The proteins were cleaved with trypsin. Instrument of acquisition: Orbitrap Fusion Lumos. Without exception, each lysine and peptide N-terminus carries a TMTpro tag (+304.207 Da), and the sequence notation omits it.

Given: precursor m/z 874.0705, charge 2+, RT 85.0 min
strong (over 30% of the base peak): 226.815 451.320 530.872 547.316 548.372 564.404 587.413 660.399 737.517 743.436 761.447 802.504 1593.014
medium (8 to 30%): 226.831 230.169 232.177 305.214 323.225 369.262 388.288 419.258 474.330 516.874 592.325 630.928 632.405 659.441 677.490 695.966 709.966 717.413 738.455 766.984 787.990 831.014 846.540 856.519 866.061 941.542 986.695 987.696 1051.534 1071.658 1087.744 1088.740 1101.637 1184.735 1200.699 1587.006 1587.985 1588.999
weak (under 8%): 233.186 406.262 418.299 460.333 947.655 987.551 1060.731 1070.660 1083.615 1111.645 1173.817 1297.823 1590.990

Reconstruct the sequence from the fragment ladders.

Neutral precursor mass: 1746.126 Da, from m/z 874.0705 at charge 2+.

We read the y series from the C-terminus, starting from water plus a proton (19.018):
y1 451.320: +432.302 = K(+304.21)
y2 564.404: +113.084 = L/I
y3 677.490: +113.086 = L/I
y? 986.695: +309.205 = residues left unassigned
y? 1087.744: +101.049 = T
Taking the last y ion from MH+ leaves 659.39 = residues left unassigned

b ladder, starting at 1.007 for a proton, read from the N-terminus:
b1 419.258: +418.251 = N with the terminal +304.21
b2 547.316: +128.058 = Q
b3 660.399: +113.083 = L/I
b4 761.447: +101.048 = T
b? 1070.660: +309.213 = residues left unassigned
What is left from the last b ion to MH+ less water: 658.46 = residues left unassigned

These singly charged ions give only part of the sequence: NQLT<gap 309.213>LLK. Any L could be I.

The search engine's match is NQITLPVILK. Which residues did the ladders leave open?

- LPV: calculated 309.205, observed 309.213
Whole peptide: calculated 1746.126 Da, measured 1746.126.

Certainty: 99%
Matched peaks: 761.447 = b4; 660.399 = b3; 451.320 = y1; 547.316 = b2; 743.436 = b4-H2O; 564.404 = y2; 856.519 = b5-H2O; 419.258 = b1; 677.490 = y3; 305.214 = intact tag; 632.405 = a3; 1087.744 = y7; 986.695 = y6; 1070.660 = b7